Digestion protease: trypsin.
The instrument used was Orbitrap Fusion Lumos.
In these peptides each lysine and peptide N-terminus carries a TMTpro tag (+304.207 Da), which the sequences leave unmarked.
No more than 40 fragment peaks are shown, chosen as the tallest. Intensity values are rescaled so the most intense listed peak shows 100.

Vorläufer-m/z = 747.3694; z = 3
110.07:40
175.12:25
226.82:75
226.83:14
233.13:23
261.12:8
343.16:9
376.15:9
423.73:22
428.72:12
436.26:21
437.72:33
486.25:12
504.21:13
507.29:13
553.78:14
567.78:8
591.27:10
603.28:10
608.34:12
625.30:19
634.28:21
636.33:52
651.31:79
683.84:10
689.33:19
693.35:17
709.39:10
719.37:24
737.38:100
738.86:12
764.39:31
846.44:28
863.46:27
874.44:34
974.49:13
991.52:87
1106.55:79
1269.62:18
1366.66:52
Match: MAETHPYN[+0.9840]QVIPYTDR [0.99]
Chemical formula: C93[13C]7H151N23[15N]2O31S
Error: -1.8 ppm
Matched intensity: 90%
From protein: NADH-quinone oxidoreductase subunit C/D (nuoC, Q6MIR5)
Location: 220-235
Order taken from the database: P12-D15
Explained peaks: 110.07 = Imm-H, 175.12 = y1, 233.13 = int. PY-CO, 261.12 = int. PY, 343.16 = int. N[+0.9840]QV, 376.15 = int. PYN[+0.9840], 423.73 = y7-NH3++, 428.72 = b5-H2O++, 436.26 = b1, 437.72 = b5++, 486.25 = b6++, 504.21 = int. PYN[+0.9840]Q, 507.29 = b2, 553.78 = y9++, 567.78 = b7++, 603.28 = int. PYN[+0.9840]QV, 608.34 = a3, 625.30 = b8++, 634.28 = y5-NH3, 636.33 = b3, 651.31 = y5, 683.84 = y11++, 689.33 = b9++, 709.39 = a4, 719.37 = b4-H2O, 737.38 = b4, 738.86 = b10++, 764.39 = y6, 846.44 = y7-NH3, 863.46 = y7, 874.44 = b5, 974.49 = y8-NH3, 991.52 = y8, 1106.55 = y9, 1269.62 = y10, 1366.66 = y11